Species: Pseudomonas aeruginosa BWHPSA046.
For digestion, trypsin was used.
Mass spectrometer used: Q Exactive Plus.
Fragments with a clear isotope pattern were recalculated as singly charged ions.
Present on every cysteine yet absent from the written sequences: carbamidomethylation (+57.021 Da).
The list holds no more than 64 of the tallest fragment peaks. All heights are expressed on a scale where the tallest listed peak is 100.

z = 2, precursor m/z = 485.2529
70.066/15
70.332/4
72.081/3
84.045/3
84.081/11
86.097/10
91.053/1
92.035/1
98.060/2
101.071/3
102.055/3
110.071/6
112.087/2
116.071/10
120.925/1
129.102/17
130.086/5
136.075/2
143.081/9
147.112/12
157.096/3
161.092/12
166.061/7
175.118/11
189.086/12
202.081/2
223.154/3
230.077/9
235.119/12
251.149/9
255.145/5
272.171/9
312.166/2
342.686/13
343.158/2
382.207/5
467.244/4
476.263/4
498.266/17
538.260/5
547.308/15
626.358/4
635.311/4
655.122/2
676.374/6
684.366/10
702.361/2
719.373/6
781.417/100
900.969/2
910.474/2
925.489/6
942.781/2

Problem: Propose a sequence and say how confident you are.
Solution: STPHASLEK - 98%

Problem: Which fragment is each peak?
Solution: 70.066 immonium P, 84.045 immonium E-H2O, 84.081 immonium K-NH3, 86.097 immonium L/I, 102.055 immonium E, 110.071 immonium H, 129.102 y1-H2O, 130.086 y1-NH3, 147.112 y1, 161.092 a2, 189.086 b2, 235.119 int. PH, 342.686 y6 2+, 382.207 y7-H2O 2+, 547.308 y5, 635.311 int. PHASLE, 684.366 y6, 781.417 y7

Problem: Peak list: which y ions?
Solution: y1, y5, y6 and y7.

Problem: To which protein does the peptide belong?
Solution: Proline iminopeptidase (pip, A0A069Q9Y7), residues 74 to 82; it is shared, with other genes numbering 1.

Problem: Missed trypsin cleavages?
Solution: Count: 0.